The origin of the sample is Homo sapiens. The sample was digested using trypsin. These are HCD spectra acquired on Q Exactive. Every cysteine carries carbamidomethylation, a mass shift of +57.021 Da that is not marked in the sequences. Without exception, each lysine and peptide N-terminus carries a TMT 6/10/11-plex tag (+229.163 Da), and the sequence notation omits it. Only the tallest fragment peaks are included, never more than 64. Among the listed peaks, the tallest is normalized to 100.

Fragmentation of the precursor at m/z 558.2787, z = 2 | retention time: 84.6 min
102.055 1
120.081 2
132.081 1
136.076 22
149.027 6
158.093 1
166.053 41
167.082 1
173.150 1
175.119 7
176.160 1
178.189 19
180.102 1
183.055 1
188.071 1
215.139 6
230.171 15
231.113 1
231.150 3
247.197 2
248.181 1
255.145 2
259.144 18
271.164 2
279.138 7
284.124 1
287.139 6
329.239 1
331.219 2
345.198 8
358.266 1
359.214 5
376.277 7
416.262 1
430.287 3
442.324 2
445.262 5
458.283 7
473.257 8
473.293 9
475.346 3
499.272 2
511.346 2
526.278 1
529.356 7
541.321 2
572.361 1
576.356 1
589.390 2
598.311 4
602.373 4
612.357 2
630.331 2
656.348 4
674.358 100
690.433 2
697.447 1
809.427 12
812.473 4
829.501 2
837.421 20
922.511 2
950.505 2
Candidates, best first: {"DLTDYLM(ox)": 0.95}
Chemical formula: C46[13C]4H79N8[15N]O17S; Error: +0.8 ppm; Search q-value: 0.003; Termini: one end was not made by the enzyme
Ions assigned:
mz,ion
166.053,y1
279.138,y2
345.198,b1
458.283,b2
674.358,b4
837.421,b5
950.505,b6
102.055,y1-CH4SO
215.139,y2-CH4SO
541.321,b3-H2O
656.348,b4-H2O
430.287,a2
809.427,a5
922.511,a6
526.278,p-CH4SO(2+)
136.076,Imm-Y
230.171,whole tag